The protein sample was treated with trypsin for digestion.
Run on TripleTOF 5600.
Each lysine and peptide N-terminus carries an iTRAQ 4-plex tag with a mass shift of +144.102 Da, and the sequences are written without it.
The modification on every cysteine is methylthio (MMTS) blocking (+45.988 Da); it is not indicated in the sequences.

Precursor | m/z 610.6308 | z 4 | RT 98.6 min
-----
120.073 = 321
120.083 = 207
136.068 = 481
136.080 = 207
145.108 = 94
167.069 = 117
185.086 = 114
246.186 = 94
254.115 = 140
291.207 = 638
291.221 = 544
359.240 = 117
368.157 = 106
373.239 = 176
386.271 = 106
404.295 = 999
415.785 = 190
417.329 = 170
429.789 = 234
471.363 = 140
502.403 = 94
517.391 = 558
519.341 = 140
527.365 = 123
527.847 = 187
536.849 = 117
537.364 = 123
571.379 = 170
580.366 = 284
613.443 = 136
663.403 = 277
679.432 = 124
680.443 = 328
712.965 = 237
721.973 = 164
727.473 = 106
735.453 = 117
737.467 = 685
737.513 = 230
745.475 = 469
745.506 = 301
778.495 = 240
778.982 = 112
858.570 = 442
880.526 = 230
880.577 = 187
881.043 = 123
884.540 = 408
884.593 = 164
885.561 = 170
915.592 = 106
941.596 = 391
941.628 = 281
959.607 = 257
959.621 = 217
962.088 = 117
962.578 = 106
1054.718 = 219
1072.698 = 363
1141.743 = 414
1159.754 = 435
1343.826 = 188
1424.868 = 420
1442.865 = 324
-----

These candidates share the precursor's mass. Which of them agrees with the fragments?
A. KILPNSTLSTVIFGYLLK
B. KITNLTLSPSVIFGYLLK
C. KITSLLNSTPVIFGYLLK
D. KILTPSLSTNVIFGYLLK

Answer: B
Matched fragment ions of the b and y series: 10 for A, 17 for B, 9 for C and 9 for D.

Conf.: 0.99
Marked peaks: y2 404.295 | y3 517.391 | y4 680.443 | y5 737.467 | y6 884.540 | b4 745.475 | b4++ 373.239 | b5 858.570 | b5++ 429.789 | b6 959.607 | b7 1072.698 | b7++ 536.849 | b8++ 580.366 | b10 1343.826 | b11 1442.865 | b12++ 778.495 | b14++ 880.526 | b4-H2O 727.473 | b6-H2O 941.596 | b7-H2O++ 527.847 | b10-H2O++ 663.403 | b11-H2O 1424.868 | a2 502.403 | int. FGY 368.157 | Imm-F 120.083 | intact tag 145.108